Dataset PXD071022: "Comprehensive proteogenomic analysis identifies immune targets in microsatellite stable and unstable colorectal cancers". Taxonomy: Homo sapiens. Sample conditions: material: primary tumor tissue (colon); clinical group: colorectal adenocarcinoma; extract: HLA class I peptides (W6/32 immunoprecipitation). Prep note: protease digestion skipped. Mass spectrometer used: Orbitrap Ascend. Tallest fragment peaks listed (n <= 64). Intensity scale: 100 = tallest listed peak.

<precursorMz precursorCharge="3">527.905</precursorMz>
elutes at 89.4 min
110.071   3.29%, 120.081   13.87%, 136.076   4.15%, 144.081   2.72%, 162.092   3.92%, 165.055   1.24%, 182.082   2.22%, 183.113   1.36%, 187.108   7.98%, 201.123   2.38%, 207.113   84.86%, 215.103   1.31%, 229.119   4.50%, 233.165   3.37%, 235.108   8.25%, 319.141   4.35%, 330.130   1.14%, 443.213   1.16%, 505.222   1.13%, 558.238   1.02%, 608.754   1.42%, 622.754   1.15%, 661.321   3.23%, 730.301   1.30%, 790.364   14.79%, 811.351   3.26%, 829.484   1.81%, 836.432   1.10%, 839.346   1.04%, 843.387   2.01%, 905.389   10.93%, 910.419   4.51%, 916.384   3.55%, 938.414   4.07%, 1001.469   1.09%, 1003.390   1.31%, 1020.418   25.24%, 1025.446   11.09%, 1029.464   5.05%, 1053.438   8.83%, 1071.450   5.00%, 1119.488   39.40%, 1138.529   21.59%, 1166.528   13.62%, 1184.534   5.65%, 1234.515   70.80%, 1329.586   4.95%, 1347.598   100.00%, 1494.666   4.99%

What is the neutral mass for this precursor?
1580.693 Da. Working: subtract the proton mass 1.00728 from the m/z, then multiply by 3.

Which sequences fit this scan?
SFIDVDDERWHY - high, 99%

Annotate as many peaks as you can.
1347.60 [y10], 207.11 [a2], 1234.52 [y9], 1119.49 [y8], 1020.42 [y7], 790.36 [y5], 120.08 [immonium F], 905.39 [y6], 235.11 [b2], 187.11 [internal DV-CO], 1494.67 [y11], 1329.59 [y10-H2O], 229.12 [internal ID], 319.14 [y2], 136.08 [immonium Y], 110.07 [immonium H], 661.32 [y4], 201.12 [internal ID-CO], 182.08 [y1], 608.75 [y9-H2O++], 215.10 [internal DV], 1003.39 [y7-NH3], 443.21 [internal IDVD], 330.13 [internal DVD], 505.22 [y3]

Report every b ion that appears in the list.
b2.